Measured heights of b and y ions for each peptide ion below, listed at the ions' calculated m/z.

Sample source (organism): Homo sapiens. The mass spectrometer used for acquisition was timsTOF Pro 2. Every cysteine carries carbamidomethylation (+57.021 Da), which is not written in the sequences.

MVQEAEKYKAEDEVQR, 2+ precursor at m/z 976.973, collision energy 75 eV
    231.1162[45] <b2>
    303.1775[50] <y2>
    359.1747[25] <b3>
    402.2459[54] <y3>
    488.2173[57] <b4>
    531.2885[90] <y4>
    559.2545[82] <b5>
    646.3155[54] <y5>
    688.2971[35] <b6>
    775.3581[48] <y6>
    846.3952[100] <y7>
    974.4902[61] <y8>
    979.4553[32] <b8>
    1107.5503[47] <b9>
    1137.5535[35] <y9>
    1178.5874[22] <b10>
    1265.6484[21] <y10>
    1307.6300[13] <b11>
    1394.6910[14] <y11>
    1422.6570[15] <b12>
    1465.7281[29] <y12>
    1594.7708[31] <y13>
    1650.7679[12] <b14>
    1722.8293[22] <y14>

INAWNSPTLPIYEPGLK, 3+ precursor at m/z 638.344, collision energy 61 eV
    228.1343[86] <b2>
    260.1969[100] <y2>
    299.1714[47] <b3>
    317.2183[59] <y3>
    414.2711[98] <y4>
    458.7606[94] <y8(2+)>
    485.2507[34] <b4>
    515.3026[56] <y9(2+)>
    543.3137[32] <y5>
    599.2936[53] <b5>
    614.3528[21] <y11(2+)>
    686.3256[59] <b6>
    706.3770[69] <y6>
    783.3784[27] <b7>
    819.4611[97] <y7>
    843.4485[43] <y15(2+)>
    884.4261[27] <b8>
    916.5139[48] <y8>
    1029.5979[59] <y9>
    1227.6984[18] <y11>

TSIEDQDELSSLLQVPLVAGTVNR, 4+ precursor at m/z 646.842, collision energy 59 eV
    189.0870[69] <b2>
    302.1711[80] <b3>
    546.2994[70] <y5>
    617.3365[83] <y6>
    716.4050[67] <y7>
    829.4890[65] <y8>
    918.3687[86] <b8>
    926.5418[100] <y9>
    1153.6688[60] <y11>

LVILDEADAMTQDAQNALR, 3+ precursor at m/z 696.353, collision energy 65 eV
    213.1598[59] <b2>
    288.2030[41] <y2>
    326.2438[100] <b3>
    439.3279[47] <b4>
    458.2358[16] <y8(2+)>
    473.2831[39] <y4>
    601.3416[46] <y5>
    672.3787[30] <y6>
    754.4345[29] <b7>
    787.4057[99] <y7>
    881.4072[33] <y16(2+)>
    915.4643[40] <y8>
    940.4986[40] <b9>
    1016.5120[24] <y9>
    1147.5525[30] <y10>
    1218.5896[38] <y11>
    1333.6165[30] <y12>

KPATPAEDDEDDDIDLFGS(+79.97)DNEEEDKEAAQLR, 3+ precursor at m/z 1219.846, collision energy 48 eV
    175.1190[39] <y1>
    226.1550[29] <b2>
    288.2030[10] <y2>
    297.1921[13] <b3>
    398.2398[38] <b4>
    408.2403[13] <y7(2+)>
    416.2616[32] <y3>
    463.2167[10] <b9(2+)>
    465.7538[11] <y8(2+)>
    487.2987[53] <y4>
    495.2926[17] <b5>
    527.7380[11] <b10(2+)>
    530.2751[13] <y9(2+)>
    558.3358[100] <y5>
    566.3297[8] <b6>
    585.2515[11] <b11(2+)>
    594.7964[11] <y10(2+)>
    642.7650[12] <b12(2+)>
    659.3177[14] <y11(2+)>
    687.3784[52] <y6>
    695.3723[10] <b7>
    700.2784[32] <b13(2+)>
    716.3392[17] <y12(2+)>
    756.8204[23] <b14(2+)>
    773.8526[11] <y13(2+)>
    810.3992[9] <b8>
    814.3339[18] <b15(2+)>
    815.4734[41] <y7>
    857.3518[10] <y14(2+)>
    870.8760[10] <b16(2+)>
    885.8625[8] <y15(2+)>
    925.4261[15] <b9>
    930.5003[25] <y8>
    959.3967[12] <y16(2+)>
    972.9209[9] <b18(2+)>
    1015.9388[11] <y17(2+)>
    1054.4688[11] <b10>
    1059.5430[23] <y9>
    1073.4523[9] <y18(2+)>
    1129.9943[8] <y19(2+)>
    1169.4957[12] <b11>
    1187.5077[18] <y20(2+)>
    1188.5854[14] <y10>
    1245.0212[9] <y21(2+)>
    1284.5226[24] <b12>
    1317.6281[15] <y11>
    1364.5189[3] <b24(2+)>
    1367.0560[9] <y23(2+)>
    1399.5496[32] <b13>
    1431.6710[11] <y12>
    1482.0829[15] <y25(2+)>
    1512.6337[16] <b14>
    1546.6042[6] <y26(2+)>
    1546.6980[5] <y13>
    1550.6012[7] <b27(2+)>
    1582.1228[6] <y27(2+)>
    1586.1198[7] <b28(2+)>
    1621.6383[3] <b29(2+)>
    1627.6605[18] <b15>
    1630.6492[5] <y28(2+)>
    1681.1730[7] <y29(2+)>
    1713.6963[7] <y14>
    1716.6915[9] <y30(2+)>
    1740.7446[10] <b16>
    1765.2179[4] <y31(2+)>
    1770.7178[9] <y15>
    1887.8131[6] <b17>
    1917.7863[6] <y16>
    1944.8345[4] <b18>

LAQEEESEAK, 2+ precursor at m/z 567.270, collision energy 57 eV
    218.1499[66] <y2>
    347.1925[39] <y3>
    434.2245[100] <y4>
    442.2296[40] <b4>
    563.2672[63] <y5>
    692.3098[75] <y6>
    700.3148[42] <b6>
    821.3523[45] <y7>
    916.3894[34] <b8>
    949.4109[39] <y8>
    1020.4480[28] <y9>

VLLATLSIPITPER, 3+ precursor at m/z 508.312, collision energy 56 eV
    175.1190[71] <y1>
    213.1598[51] <b2>
    326.2438[29] <b3>
    401.2143[55] <y3>
    502.2620[71] <y4>
    599.3455[21] <y11(2+)>
    615.3461[66] <y5>
    712.3988[100] <y6>
    825.4829[38] <y7>
    912.5149[70] <y8>
    1025.5990[49] <y9>

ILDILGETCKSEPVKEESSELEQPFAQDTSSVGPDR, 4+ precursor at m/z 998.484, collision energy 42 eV
    175.1190[34] <y1>
    227.1754[67] <b2>
    342.2024[74] <b3>
    387.1987[11] <y3>
    444.2201[75] <y4>
    455.2864[52] <b4>
    630.3206[100] <y6>
    818.4003[86] <y8>
    855.4822[93] <b8>
    933.4272[32] <y9>
    1061.4858[58] <y10>
    1132.5229[28] <y11>
    1279.5913[56] <y12>
    1376.6440[67] <y13>
    1555.8036[12] <b14>